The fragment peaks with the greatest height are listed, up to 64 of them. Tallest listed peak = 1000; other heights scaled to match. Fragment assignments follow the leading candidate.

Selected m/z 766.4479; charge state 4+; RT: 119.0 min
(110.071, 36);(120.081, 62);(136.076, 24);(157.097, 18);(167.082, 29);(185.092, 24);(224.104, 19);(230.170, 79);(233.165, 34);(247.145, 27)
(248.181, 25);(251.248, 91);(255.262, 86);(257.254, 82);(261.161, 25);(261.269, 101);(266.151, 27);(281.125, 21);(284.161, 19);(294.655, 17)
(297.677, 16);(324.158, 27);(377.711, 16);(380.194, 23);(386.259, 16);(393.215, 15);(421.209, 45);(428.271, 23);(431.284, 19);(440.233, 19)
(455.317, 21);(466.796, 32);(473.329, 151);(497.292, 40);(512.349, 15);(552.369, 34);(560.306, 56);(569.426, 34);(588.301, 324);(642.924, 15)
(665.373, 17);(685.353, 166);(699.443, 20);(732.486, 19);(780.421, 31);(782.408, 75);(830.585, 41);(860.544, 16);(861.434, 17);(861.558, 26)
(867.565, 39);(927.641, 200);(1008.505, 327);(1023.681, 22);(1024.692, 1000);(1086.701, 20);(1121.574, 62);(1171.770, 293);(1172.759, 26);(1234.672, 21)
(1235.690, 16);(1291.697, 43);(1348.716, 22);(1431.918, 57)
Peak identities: y5 at 1024.692; b7 at 1008.505; b3 at 588.301; y6 at 1171.770; y4 at 927.641; b4 at 685.353; y2 at 473.329; whole tag at 230.170; b5 at 782.408; b8 at 1121.574; Imm-F at 120.081; y8 at 1431.918; a3 at 560.306; internal-PPPE at 421.209; b10 at 1291.697; y3 at 830.585; internal-PPK[TMT6plex] at 552.369; internal-FI-CO at 233.165; internal-PS-H2O at 167.082; internal-PSV-H2O at 266.151; internal-PPE at 324.158; internal-VF at 247.145; internal-FI at 261.161; internal-PS at 185.092; b2 at 428.271; b11 at 1348.716; y2-H2O at 455.317; b9 at 1234.672; internal-FPPK[TMT6plex] at 699.443; internal-PSV at 284.161; internal-PS-CO at 157.097; y7++ at 642.924
Likeliest peptide: [TMT6plex]-PTC[Carbamidomethyl]PPPELLGGPSVFIFPPK[TMT6plex]PK[TMT6plex] (confident)
Formula: C138[13C]12H235N28[15N]3O34S; Calculated monoisotopic mass: 3061.7647 Da; Precursor error: -0.7 ppm; Explained intensity: 77%; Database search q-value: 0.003; Order not shown by the fragments: P1-T2, P6-E7, P12-V14, P21-K22

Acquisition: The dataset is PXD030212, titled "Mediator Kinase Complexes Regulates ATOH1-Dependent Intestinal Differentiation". Organism: Mus musculus. The study asks how the Mediator kinases CDK8 and CDK19 control intestinal secretory cell differentiation. Mouse small intestinal organoids lacking both kinases were compared with wild-type organoids by phospho-proteomics, and Mediator and SWI/SNF interactors were identified by immunoprecipitation (MED1, MED12, ARID1A, IgG controls). The one deposited run is a TMT-multiplexed mix of conditions. Conditions of this sample: material: small intestinal organoids. Enzymatic digestion was performed using trypsin. Mass spectrometer: Orbitrap Exploris 480.